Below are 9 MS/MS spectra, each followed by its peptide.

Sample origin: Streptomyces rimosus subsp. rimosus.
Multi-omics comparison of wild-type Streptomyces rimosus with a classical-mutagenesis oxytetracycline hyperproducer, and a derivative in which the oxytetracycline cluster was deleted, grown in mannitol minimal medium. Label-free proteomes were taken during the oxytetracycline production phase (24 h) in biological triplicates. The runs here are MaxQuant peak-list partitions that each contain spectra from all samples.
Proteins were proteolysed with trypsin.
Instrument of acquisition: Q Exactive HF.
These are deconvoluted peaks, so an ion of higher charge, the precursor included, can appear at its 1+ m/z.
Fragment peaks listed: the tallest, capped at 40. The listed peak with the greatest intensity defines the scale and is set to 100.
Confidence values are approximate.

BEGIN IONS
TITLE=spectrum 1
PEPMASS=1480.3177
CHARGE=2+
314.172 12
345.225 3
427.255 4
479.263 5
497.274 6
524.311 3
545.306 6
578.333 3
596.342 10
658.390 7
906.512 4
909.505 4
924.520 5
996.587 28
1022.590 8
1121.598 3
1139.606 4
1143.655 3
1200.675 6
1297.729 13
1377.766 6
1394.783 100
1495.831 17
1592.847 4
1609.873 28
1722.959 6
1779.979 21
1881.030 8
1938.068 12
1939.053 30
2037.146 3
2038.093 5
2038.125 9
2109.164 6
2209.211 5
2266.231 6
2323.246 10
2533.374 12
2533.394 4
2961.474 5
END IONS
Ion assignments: 345.225 y3, 545.306 y5, 658.390 y6, 996.587 y10, 1143.655 y11, 1200.675 y12, 1297.729 y13, 1394.783 y14, 1495.831 y15, 1609.873 y16, 1722.959 y17, 1779.979 y18, 1881.030 y19, 2209.211 y23, 2266.231 y24, 2323.246 y25, 2533.374 y27, 314.172 b3, 427.255 b4, 524.311 b5, 1022.590 b11, 1377.766 y14-NH3, 1592.847 y16-NH3, 497.274 internal PLGGTA
Top candidate: LAELPLGGTAVGTGINTPPGFPAAVIAEVAR
Chance of being right: 0.99
Next best: n/a
Chemical formula: C134H219N35O40; Matched intensity: 74%

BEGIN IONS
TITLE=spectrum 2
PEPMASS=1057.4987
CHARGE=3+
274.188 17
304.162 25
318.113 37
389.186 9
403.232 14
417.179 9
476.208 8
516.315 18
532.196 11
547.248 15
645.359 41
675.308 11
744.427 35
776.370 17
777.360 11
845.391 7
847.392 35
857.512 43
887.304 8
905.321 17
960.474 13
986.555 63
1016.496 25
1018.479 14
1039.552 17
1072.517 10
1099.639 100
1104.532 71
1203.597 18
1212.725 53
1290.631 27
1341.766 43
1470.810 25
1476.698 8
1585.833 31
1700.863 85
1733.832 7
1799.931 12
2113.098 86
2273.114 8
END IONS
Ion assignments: 304.162 y2, 476.208 y4, 547.248 y5, 675.308 y6, 847.392 y8, 960.474 y9, 1104.532 y11, 1203.597 y12, 1290.631 y13, 1476.698 y15, 1733.832 y18
Top candidate: FSMPGMMDTVLNIGLSDASVSGLATQAGDER
Chance of being right: 0.90
Next best: n/a
Chemical formula: C132H216N36O48S3; Matched intensity: 21%

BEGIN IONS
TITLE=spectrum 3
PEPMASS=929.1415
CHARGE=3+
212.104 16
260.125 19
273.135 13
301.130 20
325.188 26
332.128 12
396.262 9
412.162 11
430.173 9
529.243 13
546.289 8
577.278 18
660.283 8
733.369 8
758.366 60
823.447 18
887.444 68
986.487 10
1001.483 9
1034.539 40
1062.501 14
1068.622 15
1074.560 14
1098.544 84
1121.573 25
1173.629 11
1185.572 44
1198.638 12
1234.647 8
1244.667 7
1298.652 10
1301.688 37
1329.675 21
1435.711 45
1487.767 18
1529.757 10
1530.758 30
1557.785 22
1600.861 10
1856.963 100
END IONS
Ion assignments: 212.104 y3 2+, 577.278 y5, 733.369 y7, 887.444 y9, 1001.483 y10, 1098.544 y11, 1185.572 y12, 1298.652 y13, 1074.560 b11, 1173.629 b12, 1244.667 b13, 1301.688 b14, 1487.767 b15, 1600.861 b16, 823.447 y9-CH4SO, 1034.539 y11-CH4SO, 1121.573 y12-CH4SO, 325.188 internal PGVA
Top candidate: IVGDVHPGVAEVAGWLSPNPGGVGPM[+15.9949]TR
Chance of being right: 0.90
Next best: n/a
Chemical formula: C123H193N35O37S; Matched intensity: 50%

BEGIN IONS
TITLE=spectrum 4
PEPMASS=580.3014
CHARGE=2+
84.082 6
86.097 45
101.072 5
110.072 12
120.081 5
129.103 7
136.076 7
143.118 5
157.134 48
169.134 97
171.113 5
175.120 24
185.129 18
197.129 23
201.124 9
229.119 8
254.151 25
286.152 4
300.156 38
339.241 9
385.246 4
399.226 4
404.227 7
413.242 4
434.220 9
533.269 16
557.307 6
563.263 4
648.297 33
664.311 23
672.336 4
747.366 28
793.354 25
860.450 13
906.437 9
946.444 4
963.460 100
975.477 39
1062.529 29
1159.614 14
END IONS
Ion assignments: 175.120 y1, 404.227 y4, 533.269 y5, 648.297 y6, 747.366 y7, 860.450 y8, 975.477 y9, 185.129 b2, 300.156 b3, 413.242 b4, 157.134 a2, 385.246 a4, 201.124 internal ID-CO, 229.119 internal ID, 86.097 L/I immonium
Top candidate: AIDLVDEAASR
Chance of being right: 0.99
Next best: n/a
Chemical formula: C48H82N14O19; Matched intensity: 43%

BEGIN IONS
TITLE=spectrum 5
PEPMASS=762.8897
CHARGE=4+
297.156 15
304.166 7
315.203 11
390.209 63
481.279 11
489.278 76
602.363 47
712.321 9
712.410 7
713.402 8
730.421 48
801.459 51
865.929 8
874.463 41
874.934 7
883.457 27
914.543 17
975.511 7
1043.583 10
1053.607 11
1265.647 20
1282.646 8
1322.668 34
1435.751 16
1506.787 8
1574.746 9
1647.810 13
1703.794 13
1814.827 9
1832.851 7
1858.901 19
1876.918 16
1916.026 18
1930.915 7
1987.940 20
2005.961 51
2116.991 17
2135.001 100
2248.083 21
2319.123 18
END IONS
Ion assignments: 390.209 y4, 489.278 y5, 602.363 y6, 730.421 y7, 801.459 y8, 914.543 y9, 1043.583 y10, 1265.647 y23 2+, 304.166 b3, 1282.646 b12, 1647.810 b15, 874.934 b16 2+, 1876.918 b17, 2005.961 b18, 2135.001 b19, 2248.083 b20, 2319.123 b21, 712.410 y7-H2O, 865.929 b16-H2O 2+, 1858.901 b17-H2O, 1987.940 b18-H2O, 2116.991 b19-H2O
Top candidate: FGVQSEEGIHVVHDLTQEELAQLVGASR
Chance of being right: 0.90
Next best: n/a
Chemical formula: C132H210N38O45; Matched intensity: 71%

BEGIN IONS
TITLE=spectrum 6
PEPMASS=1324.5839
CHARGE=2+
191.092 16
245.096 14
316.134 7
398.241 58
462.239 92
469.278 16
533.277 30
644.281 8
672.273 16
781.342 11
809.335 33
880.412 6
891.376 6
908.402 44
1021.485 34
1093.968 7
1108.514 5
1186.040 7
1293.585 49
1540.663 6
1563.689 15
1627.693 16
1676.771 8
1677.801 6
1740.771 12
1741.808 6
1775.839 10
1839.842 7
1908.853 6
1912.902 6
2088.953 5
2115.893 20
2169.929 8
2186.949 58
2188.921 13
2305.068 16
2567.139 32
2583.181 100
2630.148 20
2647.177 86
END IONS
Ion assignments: 462.239 y4, 533.277 y5, 1627.693 y15, 1740.771 y16, 1839.842 y17, 672.273 b6, 809.335 b7, 908.402 b8, 1021.485 b9, 1108.514 b10, 1293.585 b12, 1540.663 b14, 2115.893 b19, 2186.949 b20, 1093.968 b20 2+, 398.241 y4-CH4SO, 469.278 y5-CH4SO, 1563.689 y15-CH4SO, 1676.771 y16-CH4SO, 1775.839 y17-CH4SO, 1912.902 y18-CH4SO, 891.376 b8-NH3, 2169.929 b20-NH3, 644.281 a6, 781.342 a7, 880.412 a8, 245.096 internal PM[+15.9949], 316.134 internal APM[+15.9949]
Top candidate: YDAANHHVISNASC[+57.0215]TTNC[+57.0215]VAPM[+15.9949]AK
Chance of being right: 0.90
Next best: n/a
Chemical formula: C108H170N34O38S3; Matched intensity: 66%

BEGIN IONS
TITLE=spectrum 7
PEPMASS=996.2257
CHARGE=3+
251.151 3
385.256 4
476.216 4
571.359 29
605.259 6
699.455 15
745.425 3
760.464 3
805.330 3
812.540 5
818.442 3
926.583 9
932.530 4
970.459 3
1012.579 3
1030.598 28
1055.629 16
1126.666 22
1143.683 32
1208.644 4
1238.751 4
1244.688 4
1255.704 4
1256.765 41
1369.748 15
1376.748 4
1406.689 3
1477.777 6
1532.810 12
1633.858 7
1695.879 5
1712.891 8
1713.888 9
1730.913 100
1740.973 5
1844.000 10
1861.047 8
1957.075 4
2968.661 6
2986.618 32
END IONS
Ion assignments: 571.359 y5, 699.455 y6, 812.540 y7, 926.583 y8, 1055.629 y9, 1126.666 y10, 1255.704 y11, 1369.748 y12, 1532.810 y13, 1633.858 y14, 1730.913 y15, 1844.000 y16, 1957.075 y17, 818.442 b8, 1030.598 b10, 1143.683 b11, 1256.765 b12, 1712.891 y15-H2O, 1713.888 y15-NH3, 1012.579 b10-H2O, 1238.751 b12-H2O, 476.216 internal PTYN, 605.259 internal PTYNE
Top candidate: KYGPLGTTLVIIPTYNEAENIKPIVSR
Chance of being right: 0.99
Next best: n/a
Chemical formula: C137H224N34O40; Matched intensity: 79%

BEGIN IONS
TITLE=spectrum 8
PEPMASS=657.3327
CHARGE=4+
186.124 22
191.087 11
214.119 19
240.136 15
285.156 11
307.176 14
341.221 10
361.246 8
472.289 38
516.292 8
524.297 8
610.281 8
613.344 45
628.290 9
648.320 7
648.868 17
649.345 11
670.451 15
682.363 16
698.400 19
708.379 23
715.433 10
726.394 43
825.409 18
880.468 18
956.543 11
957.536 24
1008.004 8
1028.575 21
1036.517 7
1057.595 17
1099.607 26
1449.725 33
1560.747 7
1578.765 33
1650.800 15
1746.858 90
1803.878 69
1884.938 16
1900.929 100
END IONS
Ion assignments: 516.292 y6, 613.344 y7, 307.176 y7 2+, 1449.725 y15, 1578.765 y16, 825.409 y17 2+, 1746.858 y18, 1803.878 y19, 1900.929 y20, 524.297 b5, 726.394 b7, 880.468 b9, 1884.938 b19, 1560.747 y16-H2O, 708.379 b7-H2O, 698.400 a7, 285.156 internal GGGI
Top candidate: AARPQTTPGPAEGRPGPQDEPGGGIGR
Chance of being right: 0.90
Next best: n/a
Chemical formula: C109H176N38O38; Matched intensity: 62%

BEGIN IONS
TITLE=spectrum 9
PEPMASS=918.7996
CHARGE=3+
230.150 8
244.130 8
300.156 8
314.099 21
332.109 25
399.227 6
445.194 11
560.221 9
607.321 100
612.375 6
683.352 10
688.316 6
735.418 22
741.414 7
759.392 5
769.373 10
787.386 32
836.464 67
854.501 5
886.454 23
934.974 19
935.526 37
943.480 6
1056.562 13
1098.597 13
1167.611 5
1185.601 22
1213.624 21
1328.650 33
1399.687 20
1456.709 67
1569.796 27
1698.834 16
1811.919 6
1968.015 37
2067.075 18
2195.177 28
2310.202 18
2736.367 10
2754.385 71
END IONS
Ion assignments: 607.321 y5, 735.418 y6, 836.464 y7, 935.526 y8, 1098.597 y9, 1213.624 y10, 1328.650 y11, 1399.687 y12, 1456.709 y13, 1569.796 y14, 1698.834 y15, 1811.919 y16, 934.974 y17 2+, 1968.015 y18, 2067.075 y19, 2195.177 y20, 2310.202 y21, 332.109 b3, 445.194 b4, 560.221 b5, 688.316 b6, 787.386 b7, 886.454 b8, 943.480 b9, 1056.562 b10, 1185.601 b11, 314.099 b3-H2O, 769.373 b7-H2O, 759.392 a7, 2754.385 prec, 230.150 internal TK, 244.130 internal DK, 300.156 internal GLE, 399.227 internal VGLE
Top candidate: DSEIDKVVGLEIGADDYVTKPFSTR
Chance of being right: 0.99
Next best: n/a
Chemical formula: C121H192N30O43; Matched intensity: 95%